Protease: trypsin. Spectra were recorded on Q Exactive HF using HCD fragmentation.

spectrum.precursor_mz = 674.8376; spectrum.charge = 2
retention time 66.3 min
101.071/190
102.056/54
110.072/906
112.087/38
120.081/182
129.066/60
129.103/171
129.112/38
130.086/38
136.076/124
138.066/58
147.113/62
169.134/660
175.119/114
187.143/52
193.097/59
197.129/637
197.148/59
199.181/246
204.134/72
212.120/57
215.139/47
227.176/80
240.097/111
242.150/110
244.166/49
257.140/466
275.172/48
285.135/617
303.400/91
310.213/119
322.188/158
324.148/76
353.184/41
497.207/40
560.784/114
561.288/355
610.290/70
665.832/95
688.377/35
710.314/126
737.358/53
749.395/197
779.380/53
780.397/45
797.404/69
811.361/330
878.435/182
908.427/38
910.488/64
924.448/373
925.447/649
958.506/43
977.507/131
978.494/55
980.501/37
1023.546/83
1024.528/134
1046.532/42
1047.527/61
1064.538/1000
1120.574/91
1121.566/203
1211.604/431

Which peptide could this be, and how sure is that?
HFSVEGQLEFR
Reliability: 99%

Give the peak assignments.
101.07 immonium Q; 102.06 immonium E; 110.07 immonium H; 112.09 immonium R-NH3; 120.08 immonium F; 175.12 y1; 242.15 int. QL; 257.14 a2; 285.14 b2; 322.19 y2; 665.83 parent-H2O^2; 749.40 y6; 878.44 y7; 977.51 y8; 1046.53 y9-H2O; 1064.54 y9; 1211.60 y10

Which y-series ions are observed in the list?
y1, y2, y6, y7, y8, y9 and y10.